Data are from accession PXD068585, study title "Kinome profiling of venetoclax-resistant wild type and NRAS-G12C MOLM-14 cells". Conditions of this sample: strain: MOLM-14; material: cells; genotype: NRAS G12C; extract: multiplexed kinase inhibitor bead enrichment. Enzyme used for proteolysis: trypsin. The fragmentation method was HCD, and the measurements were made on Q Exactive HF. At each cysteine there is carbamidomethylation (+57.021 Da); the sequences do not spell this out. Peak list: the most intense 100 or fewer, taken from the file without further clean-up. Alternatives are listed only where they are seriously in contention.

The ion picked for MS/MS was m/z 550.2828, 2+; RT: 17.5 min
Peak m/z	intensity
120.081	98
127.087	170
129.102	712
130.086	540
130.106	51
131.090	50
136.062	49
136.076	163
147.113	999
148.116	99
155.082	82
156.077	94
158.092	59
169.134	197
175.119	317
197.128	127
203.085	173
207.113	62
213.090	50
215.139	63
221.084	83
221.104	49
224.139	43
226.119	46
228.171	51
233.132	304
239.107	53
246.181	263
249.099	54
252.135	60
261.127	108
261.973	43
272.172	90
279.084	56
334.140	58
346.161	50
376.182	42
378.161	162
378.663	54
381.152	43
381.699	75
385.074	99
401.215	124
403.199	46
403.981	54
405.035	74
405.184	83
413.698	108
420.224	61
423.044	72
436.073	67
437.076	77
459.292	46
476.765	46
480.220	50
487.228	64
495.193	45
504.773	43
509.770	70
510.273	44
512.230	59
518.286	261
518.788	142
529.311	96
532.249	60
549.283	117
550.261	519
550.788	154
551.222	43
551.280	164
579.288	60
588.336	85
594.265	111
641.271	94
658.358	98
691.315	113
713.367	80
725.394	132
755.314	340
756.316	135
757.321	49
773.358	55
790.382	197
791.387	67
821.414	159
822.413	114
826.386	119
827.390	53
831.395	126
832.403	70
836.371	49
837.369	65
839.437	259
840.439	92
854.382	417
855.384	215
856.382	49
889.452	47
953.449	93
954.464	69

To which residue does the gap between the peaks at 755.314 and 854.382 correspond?
The gap equals 99.068 and corresponds to valine (V), which has a residue mass of 99.068.

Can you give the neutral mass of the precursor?
1098.551 Da, the result of (m/z minus 1.00728) times 2.

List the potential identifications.
M[Oxidation]LNHENVVK (confident)

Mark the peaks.
147.113 y1 +K | 246.181 y2 +V | 459.292 y4 +NV | 588.336 y5 +E | 725.394 y6 +H | 839.437 y7 +N | 420.224 y7^2 | 476.765 y8^2 +L | 261.127 b2 +M[Oxidation]L | 512.230 b4 +NH | 641.271 b5 +E | 755.314 b6 +N | 378.161 b6^2 | 854.382 b7 +V | 953.449 b8 +V | 129.102 y1-H2O | 130.086 y1-NH3 | 228.171 y2-H2O | 197.128 b2-CH4SO | 691.315 b6-CH4SO | 790.382 b7-CH4SO | 836.371 b7-H2O | 889.452 b8-CH4SO | 233.132 a2 | 826.386 a7 | 518.286 prec-CH4SO^2 | 381.152 internal NHE | 480.220 internal HENV | 495.193 internal NHEN | 130.106 y1-H2O iso1 | 131.090 y1-NH3 iso1 | 148.116 y1 iso1 | 378.663 b6^2 iso1 | 518.788 prec-CH4SO^2 iso1 | 756.316 b6 iso1 | 757.321 b6 iso2 | 791.387 b7-CH4SO iso1 | 827.390 a7 iso1 | 840.439 y7 iso1 | 855.384 b7 iso1 | 856.382 b7 iso2

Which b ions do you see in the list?
b2, b4, b5, b6, b7 and b8.